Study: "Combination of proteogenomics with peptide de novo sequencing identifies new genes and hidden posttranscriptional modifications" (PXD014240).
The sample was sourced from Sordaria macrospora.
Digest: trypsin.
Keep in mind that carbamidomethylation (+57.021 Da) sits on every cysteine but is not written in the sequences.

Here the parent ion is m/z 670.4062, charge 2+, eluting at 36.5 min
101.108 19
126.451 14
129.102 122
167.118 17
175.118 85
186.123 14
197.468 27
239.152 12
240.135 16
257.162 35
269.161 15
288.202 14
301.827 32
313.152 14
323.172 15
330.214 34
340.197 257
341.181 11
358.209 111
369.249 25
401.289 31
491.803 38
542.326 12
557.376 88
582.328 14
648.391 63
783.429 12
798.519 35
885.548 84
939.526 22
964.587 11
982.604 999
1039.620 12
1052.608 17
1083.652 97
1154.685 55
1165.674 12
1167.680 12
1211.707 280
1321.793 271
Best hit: KGATPSQIGVILR
P(correct): 99%
Close rivals: nothing close
PTMs: none; Calculated mass: 1338.7983 Da; Precursor error: -0.4 ppm; Matched intensity: 79%; Protein: Small ribosomal subunit protein uS15 N-terminal domain-containing protein (SMACR_00420, A0A8S8ZUF8); Organism: Sordaria macrospora; Precursor neutral mass: 1338.798 Da; Order not shown by the fragments: Q7-I8, G9-V10
Peaks accounted for:
101.11 a1
175.12 y1
186.12 b2
239.15 b3-H2O
240.14 b3-NH3
257.16 b3
288.20 y2
313.15 internal-PSQ
330.21 a4
340.20 b4-H2O
341.18 b4-NH3
358.21 b4
401.29 y3
491.80 y9++
542.33 y10++
557.38 y5
783.43 b8
798.52 y7
885.55 y8
939.53 b10
964.59 y9-H2O
982.60 y9
1052.61 b11
1083.65 y10
1154.69 y11
1211.71 y12